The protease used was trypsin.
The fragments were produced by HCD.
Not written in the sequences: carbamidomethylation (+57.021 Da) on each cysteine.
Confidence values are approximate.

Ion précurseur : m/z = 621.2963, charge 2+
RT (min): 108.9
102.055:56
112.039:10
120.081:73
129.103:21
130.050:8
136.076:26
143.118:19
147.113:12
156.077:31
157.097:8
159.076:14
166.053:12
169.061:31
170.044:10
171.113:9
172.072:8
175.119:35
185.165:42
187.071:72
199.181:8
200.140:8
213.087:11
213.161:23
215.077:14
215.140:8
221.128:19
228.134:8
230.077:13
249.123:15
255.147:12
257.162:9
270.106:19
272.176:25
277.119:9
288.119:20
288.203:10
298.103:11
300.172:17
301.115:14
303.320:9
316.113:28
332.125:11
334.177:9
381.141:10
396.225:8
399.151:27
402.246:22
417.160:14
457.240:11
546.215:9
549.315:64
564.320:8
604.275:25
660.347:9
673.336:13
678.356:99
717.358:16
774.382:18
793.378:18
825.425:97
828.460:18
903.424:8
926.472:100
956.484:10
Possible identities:
1. (ac)-SGETFEFNIR, probability 0.99
Calculated mass: 1240.5724 Da
Cleavages seen: 9 of 9
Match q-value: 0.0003
Neutral mass: 1240.578 Da
Peaks accounted for:
y7: 926.472
y5: 678.356
y6: 825.425
imm. F: 120.081
b2: 187.071
y4: 549.315
a1: 102.055
y1: 175.119
b2-H2O: 169.061
b3: 316.113
b4-H2O: 399.151
y3: 402.246
a3: 288.119
int(TF-CO): 221.128
int(TF): 249.123
b4: 417.160
a2: 159.076
b3-H2O: 298.103
y2: 288.203
b5-H2O: 546.215
int(FE): 277.119
y5-H2O: 660.347
b1: 130.050
int(NI): 228.134
int(NI-CO): 200.140